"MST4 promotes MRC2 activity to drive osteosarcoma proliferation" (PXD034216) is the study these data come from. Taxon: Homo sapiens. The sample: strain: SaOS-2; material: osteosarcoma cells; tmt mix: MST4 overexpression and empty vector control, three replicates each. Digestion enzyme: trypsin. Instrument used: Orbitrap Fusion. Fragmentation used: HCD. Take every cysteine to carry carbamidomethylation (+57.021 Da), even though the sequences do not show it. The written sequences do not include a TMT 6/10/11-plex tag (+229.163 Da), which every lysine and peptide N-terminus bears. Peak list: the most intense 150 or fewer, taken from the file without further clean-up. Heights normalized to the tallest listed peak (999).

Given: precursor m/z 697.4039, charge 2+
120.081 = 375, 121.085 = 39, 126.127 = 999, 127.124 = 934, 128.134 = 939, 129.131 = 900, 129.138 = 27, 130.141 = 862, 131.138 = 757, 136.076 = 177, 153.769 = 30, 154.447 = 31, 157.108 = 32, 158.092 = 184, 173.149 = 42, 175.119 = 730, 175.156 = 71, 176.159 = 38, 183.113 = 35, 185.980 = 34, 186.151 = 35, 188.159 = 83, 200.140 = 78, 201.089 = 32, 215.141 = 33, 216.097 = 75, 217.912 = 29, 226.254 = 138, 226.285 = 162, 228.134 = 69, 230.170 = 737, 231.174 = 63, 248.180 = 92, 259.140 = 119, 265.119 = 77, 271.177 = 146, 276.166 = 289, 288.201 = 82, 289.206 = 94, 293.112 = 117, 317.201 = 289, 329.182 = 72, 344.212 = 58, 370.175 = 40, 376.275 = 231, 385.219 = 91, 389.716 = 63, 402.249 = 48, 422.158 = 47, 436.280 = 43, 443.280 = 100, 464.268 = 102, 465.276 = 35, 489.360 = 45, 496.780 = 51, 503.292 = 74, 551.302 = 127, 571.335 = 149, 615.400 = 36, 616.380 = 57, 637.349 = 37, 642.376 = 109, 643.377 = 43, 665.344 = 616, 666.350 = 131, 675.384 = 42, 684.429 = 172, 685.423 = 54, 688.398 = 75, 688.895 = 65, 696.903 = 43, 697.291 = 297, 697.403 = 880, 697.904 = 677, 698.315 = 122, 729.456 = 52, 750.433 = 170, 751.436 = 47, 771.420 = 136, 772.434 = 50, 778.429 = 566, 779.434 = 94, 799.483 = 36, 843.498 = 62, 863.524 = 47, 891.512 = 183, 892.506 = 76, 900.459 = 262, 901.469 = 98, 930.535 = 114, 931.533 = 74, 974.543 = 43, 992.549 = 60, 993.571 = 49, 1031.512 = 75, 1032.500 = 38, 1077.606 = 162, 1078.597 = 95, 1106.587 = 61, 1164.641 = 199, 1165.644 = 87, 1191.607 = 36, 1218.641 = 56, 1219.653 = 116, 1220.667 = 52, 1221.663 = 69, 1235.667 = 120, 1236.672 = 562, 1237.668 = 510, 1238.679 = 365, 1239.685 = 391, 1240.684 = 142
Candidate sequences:
#1 SFSNLITNLR - 99%
Modifications: only the fixed ones | Cleavages seen: 9 of 9 | Protein match: ATP-binding cassette sub-family C member 4 (ABCC4, O15439) | Position in protein: 294-303 | Organism: Homo sapiens | Observed mass: 1392.793 Da
Identified fragments: 120.08 -> Imm-F; 121.09 -> Imm-F isotope; 126.13 -> tag reporter; 127.12 -> tag reporter; 128.13 -> tag reporter; 129.13 -> tag reporter; 129.14 -> tag reporter; 130.14 -> tag reporter; 131.14 -> tag reporter; 157.11 -> y1-18; 158.09 -> y1-17; 175.12 -> y1; 200.14 -> int(NL-28); 215.14 -> int(IT); 216.10 -> int(TN); 228.13 -> int(NL); 230.17 -> cleaved tag; 231.17 -> cleaved tag isotope; 271.18 -> y2-17; 288.20 -> y2; 289.21 -> a1; 317.20 -> b1; 329.18 -> int(ITN); 385.22 -> y3-17; 402.25 -> y3; 436.28 -> a2; 464.27 -> b2; 503.29 -> y4; 551.30 -> b3; 616.38 -> y5; 637.35 -> a4; 665.34 -> b4; 666.35 -> b4 isotope; 688.40 -> prec-18(2+); 688.90 -> prec-18(2+) isotope; 697.40 -> prec(2+); 697.90 -> prec(2+) isotope; 729.46 -> y6; 750.43 -> a5; 751.44 -> a5 isotope; 778.43 -> b5; 779.43 -> b5 isotope; 843.50 -> y7; 891.51 -> b6; 930.54 -> y8; 931.53 -> y8 isotope; 974.54 -> b7-18; 992.55 -> b7; 1077.61 -> y9; 1106.59 -> b8